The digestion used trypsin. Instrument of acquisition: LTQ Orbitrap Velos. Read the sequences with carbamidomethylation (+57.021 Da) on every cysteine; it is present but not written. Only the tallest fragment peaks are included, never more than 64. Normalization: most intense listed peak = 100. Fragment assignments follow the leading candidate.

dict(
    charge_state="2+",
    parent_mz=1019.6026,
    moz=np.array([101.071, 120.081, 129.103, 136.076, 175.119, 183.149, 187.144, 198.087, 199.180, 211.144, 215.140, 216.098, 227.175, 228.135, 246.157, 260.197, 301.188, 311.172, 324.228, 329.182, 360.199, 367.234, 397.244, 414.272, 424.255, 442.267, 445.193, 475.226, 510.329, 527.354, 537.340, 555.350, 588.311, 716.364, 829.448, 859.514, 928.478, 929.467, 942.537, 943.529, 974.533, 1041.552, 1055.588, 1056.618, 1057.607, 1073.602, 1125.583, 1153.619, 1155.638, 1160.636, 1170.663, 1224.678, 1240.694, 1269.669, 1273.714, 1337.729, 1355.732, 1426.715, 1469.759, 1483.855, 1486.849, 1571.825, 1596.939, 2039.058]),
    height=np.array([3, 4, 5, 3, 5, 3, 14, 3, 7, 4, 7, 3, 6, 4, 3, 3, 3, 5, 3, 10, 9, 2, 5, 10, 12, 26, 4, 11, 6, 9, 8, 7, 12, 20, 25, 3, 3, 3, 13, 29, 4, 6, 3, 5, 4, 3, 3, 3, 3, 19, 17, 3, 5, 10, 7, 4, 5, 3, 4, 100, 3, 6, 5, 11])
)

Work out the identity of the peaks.
260.20 (y2 +LK), 859.51 (y7), 974.53 (y8 +D), 1073.60 (y9 +V), 1160.64 (y10 +S), 1273.71 (y11 +L), 1483.86 (y13 +PL), 1596.94 (y14 +L), 227.18 (b2 +LL), 442.27 (b5 +GSA), 555.35 (b6 +L), 129.10 (y1-H2O), 1055.59 (y9-H2O), 424.26 (b5-H2O), 537.34 (b6-H2O), 199.18 (a2), 414.27 (a5), 527.35 (a6), 198.09 (internal GSA-H2O), 216.10 (internal GSA), 324.23 (internal LPL), 329.18 (internal LGSA), 510.33 (internal PLLSV), 101.07 (Imm-Q)

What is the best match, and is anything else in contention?
LLGSALPLLSVDQLQMVLK
Assignment confidence: 0.99

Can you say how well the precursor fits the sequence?
Error in ppm: -0.1 (calculated m/z 1019.6027).